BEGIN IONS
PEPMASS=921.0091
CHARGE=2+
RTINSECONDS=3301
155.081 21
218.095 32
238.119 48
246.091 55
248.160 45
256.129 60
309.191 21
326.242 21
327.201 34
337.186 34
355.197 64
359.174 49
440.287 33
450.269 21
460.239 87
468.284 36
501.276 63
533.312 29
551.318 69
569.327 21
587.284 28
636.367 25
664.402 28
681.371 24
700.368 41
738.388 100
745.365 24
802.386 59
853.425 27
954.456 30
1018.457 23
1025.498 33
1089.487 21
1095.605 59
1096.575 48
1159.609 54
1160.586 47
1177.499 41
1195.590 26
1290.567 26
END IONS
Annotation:
| m/z | ion |
|---|---|
| 155.08 | b2 |
| 238.12 | b3-18 |
| 248.16 | y2 |
| 256.13 | b3 |
| 327.20 | a4 |
| 337.19 | b4-18 |
| 355.20 | b4 |
| 440.29 | a5 |
| 450.27 | b5-18 |
| 460.24 | y4 |
| 468.28 | b5 |
| 551.32 | b6-18 |
| 569.33 | b6 |
| 587.28 | int PTQM(ox)L |
| 664.40 | b7-18 |
| 700.37 | int PTQM(ox)LL |
| 1095.61 | y10-64 |
| 1159.61 | y10 |
Top hit: PGTVLTIPTQM(ox)LLPDTK
Confidence in the match: 0.98
Mass error: +1.1 ppm
Intensity explained: 49%
Bond coverage: 8 of 16
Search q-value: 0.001
Order not shown by the fragments: P1-G2, P8-L13, P14-D15, T16-K17

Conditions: Enzyme used for proteolysis: trypsin. The instrument in this experiment was Q Exactive; ions were fragmented by HCD.